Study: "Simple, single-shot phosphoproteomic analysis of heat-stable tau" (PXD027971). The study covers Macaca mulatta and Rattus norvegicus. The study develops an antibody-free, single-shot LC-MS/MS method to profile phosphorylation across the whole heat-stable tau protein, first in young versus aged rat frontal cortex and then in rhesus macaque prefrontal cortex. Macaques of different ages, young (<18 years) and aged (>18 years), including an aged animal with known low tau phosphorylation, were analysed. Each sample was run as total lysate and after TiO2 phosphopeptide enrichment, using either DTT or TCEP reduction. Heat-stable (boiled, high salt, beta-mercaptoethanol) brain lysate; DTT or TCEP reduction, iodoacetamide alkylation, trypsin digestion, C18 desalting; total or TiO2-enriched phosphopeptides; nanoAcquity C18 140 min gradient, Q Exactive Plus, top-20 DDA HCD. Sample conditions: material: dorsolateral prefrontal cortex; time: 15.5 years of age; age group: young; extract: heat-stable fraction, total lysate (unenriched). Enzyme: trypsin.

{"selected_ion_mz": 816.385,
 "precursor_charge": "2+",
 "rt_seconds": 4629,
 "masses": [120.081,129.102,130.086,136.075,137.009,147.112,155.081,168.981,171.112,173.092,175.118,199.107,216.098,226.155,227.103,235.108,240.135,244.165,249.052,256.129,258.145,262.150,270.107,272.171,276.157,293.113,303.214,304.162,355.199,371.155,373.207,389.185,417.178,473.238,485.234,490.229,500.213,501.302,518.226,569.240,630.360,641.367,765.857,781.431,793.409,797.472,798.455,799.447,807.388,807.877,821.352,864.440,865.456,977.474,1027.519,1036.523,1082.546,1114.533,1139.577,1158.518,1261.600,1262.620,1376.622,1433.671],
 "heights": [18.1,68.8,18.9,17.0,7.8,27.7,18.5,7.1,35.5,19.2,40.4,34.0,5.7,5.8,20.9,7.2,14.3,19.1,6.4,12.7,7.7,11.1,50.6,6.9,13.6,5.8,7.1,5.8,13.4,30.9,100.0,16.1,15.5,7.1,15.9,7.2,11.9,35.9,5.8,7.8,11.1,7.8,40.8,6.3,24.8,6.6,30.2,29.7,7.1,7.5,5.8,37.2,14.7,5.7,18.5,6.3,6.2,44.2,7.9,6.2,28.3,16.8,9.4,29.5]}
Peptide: TPGDFSYAYQ[Deamidated]KPEK
Probability: 0.98
Competing matches: n/a
Molecular formula: C75H106N16O25 | Explained intensity: 70% | Backbone bonds with an ion: 12 of 13 | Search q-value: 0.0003 | Observed mass: 1630.755 Da
Fragment assignments:
120.081,immonium F
129.102,y1-H2O
130.086,y1-NH3
136.075,immonium Y
147.112,y1
155.081,int. PG
171.112,a2
199.107,b2
226.155,int. KP
227.103,int. PE
235.108,int. FS
256.129,b3
258.145,y2-H2O
270.107,int. PGD
276.157,y2
293.113,int. YQ[Deamidated]
355.199,y3-H2O
371.155,b4
373.207,y3
417.178,int. PGDF
490.229,a5
500.213,b5-H2O
501.302,y4
518.226,b5
765.857,y13++
793.409,y6
807.388,prec-H2O++
807.877,prec-NH3++
821.352,b8-H2O
864.440,y7
1027.519,y8
1114.533,y9
1261.600,y10
1376.622,y11
1433.671,y12